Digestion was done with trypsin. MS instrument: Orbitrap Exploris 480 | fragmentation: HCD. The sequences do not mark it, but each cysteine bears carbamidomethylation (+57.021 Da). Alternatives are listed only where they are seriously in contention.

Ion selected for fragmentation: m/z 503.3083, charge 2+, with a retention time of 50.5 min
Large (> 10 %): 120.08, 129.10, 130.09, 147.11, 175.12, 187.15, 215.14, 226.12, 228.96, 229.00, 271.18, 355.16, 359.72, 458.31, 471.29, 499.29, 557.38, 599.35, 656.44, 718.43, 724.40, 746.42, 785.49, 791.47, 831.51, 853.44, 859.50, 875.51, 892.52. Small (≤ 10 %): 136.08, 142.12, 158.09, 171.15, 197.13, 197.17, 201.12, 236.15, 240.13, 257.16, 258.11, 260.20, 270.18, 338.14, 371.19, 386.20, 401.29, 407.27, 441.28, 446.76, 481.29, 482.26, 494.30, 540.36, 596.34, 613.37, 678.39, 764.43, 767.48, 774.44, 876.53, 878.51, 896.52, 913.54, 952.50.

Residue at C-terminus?
That is lysine (K).

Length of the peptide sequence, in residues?
A total of 8 residues.

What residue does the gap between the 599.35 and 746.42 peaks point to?
Observed 147.07, residue mass 147.07, matched to phenylalanine (F).

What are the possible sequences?
* LTIRDFLK, probability 99%

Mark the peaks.
147.11 (y1); 260.20 (y2); 407.27 (y3); 678.39 (y5); 892.52 (y7); 446.76 (y7^2); 215.14 (b2); 599.35 (b5); 746.42 (b6); 859.50 (b7); 129.10 (y1-H2O); 130.09 (y1-NH3); 774.44 (y6-NH3); 875.51 (y7-NH3); 197.13 (b2-H2O); 187.15 (a2); 718.43 (a6); 831.51 (a7); 494.30 (precursor-H2O^2); 120.08 (imm F)
Probably mixed in: KQEIPQEVVGLLR/3 at m/z 503.63, with 175.12 (y1); 257.16 (b2); 386.20 (b3); 401.29 (y3); 458.31 (y4); 499.29 (b4); 557.38 (y5); 596.34 (b5); 656.44 (y6); 724.40 (b6); 785.49 (y7); 853.44 (b7); 952.50 (b8)